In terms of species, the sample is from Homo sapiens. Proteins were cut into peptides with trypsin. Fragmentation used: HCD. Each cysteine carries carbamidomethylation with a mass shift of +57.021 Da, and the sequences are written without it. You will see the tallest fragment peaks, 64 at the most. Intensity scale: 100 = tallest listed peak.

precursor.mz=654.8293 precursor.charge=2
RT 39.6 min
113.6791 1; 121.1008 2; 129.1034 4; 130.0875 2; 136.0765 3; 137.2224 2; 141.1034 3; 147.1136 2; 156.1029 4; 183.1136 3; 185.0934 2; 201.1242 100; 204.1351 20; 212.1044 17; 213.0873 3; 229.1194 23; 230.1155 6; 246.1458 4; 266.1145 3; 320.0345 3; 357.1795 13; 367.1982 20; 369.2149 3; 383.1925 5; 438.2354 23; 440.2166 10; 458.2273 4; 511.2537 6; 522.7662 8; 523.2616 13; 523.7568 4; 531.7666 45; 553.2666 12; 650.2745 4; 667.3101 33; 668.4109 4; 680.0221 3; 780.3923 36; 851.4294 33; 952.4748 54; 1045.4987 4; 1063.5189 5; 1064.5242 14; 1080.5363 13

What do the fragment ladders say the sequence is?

The neutral mass is 1307.644 Da for the 2+ precursor at m/z 654.8293.

y series, reading in from the C-terminus, initial value water plus a proton (19.018):
y1 147.1136: +128.0958 = K
y2 204.1351: +57.0215 = G
y3 367.1982: +163.0631 = Y
y4 438.2354: +71.0372 = A
y5 553.2666: +115.0312 = a gap consistent with D
y6 667.3101: +114.0435 = N
y7 780.3923: +113.0822 = L/I
y8 851.4294: +71.0371 = A
y9 952.4748: +101.0454 = T
y10 1080.5363: +128.0615 = Q
From the final y ion to the whole peptide (MH+): 228.12 = a gap that could be D + L/I, or E + V

b ladder from the N-terminus, baseline proton = 1.007:
b2 229.1194: +228.1121 = a gap that could be D + L/I, or E + V, or M + P
b3 357.1795: +128.0601 = Q
b4 458.2273: +101.0478 = T

Reading, N- to C-terminus: [228.1121 Da]QTALN[115.0312 Da]AYGK (unresolved stretches are given as masses). Leu and Ile weigh the same, so both are written L.

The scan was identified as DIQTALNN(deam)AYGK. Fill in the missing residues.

228.1121 Da is DI, whose residues add up to 228.111.
115.0312 Da is N(deam), whose residues add up to 115.027.
The peptide's calculated mass is 1307.636 Da.

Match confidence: 95%
Annotated peaks: y1-H2O (129.1034), y1-NH3 (130.0875), imm Y (136.0765), y1 (147.1136), a2 (201.1242), y2 (204.1351), internal QT-H2O (212.1044), b2 (229.1194), internal QT (230.1155), b3 (357.1795), y3 (367.1982), y4 (438.2354), b4-H2O (440.2166), b4 (458.2273), b5-H2O (511.2537), y10-H2O^2 (531.7666), y5 (553.2666), y6-NH3 (650.2745), y6 (667.3101), y7 (780.3923), y8 (851.4294), y9 (952.4748), y10-NH3 (1063.5189), y10 (1080.5363)